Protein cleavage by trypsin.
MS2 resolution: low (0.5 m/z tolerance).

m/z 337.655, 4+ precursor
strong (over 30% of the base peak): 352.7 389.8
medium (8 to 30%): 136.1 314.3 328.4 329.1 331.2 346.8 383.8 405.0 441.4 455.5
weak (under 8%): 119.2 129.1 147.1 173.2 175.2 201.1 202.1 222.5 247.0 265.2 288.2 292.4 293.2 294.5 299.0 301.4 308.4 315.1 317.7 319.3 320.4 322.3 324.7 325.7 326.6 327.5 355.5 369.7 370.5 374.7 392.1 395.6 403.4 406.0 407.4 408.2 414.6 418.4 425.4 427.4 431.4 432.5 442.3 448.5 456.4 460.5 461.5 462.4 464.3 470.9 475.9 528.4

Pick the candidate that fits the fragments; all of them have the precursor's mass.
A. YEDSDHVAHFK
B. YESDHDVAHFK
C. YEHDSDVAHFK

Best fit: A
Matched b and y ions stand at 15 for A, 10 for B and 9 for C.

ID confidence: very high
Assigned peaks:
136.1: immonium Y
265.2: a2
293.2: b2
314.3: y8^3+
389.8: y10-H2O^3+